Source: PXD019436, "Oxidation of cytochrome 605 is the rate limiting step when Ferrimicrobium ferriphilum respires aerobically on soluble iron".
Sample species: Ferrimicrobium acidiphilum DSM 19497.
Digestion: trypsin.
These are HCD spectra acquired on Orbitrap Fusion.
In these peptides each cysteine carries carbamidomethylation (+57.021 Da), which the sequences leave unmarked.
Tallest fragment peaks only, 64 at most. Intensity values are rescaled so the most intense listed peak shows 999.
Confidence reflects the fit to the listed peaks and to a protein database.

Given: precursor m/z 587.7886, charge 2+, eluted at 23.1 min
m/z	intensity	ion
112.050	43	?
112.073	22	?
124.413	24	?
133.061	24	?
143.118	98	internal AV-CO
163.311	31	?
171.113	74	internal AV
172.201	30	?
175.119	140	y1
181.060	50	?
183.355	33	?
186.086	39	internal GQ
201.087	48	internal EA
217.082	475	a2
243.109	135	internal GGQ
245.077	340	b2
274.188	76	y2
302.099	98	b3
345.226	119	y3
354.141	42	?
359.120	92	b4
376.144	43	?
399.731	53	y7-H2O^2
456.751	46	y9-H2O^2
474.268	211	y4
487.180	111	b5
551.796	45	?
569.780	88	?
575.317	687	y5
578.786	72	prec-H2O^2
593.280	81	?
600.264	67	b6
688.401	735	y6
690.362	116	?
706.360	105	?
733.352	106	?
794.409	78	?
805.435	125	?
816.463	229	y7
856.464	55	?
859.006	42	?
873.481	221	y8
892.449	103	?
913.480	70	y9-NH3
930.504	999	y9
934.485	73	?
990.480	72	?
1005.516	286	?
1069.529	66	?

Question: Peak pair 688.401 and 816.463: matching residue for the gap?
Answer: The spacing of 128.062 matches glutamine (Q), whose residue mass is 128.059.

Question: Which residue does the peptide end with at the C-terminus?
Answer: R (arginine).

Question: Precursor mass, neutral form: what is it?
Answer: Neutral mass = 2 × (m/z − 1.00728) = 1173.563 Da.

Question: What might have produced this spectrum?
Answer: DEGGQLTEAVR
Certainty: secure, 99%

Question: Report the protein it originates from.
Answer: ATP-dependent Clp protease ATP-binding subunit ClpC1 (clpC1, A0A0D8FUM5), residues 617 to 627 (shared; other genes: 1).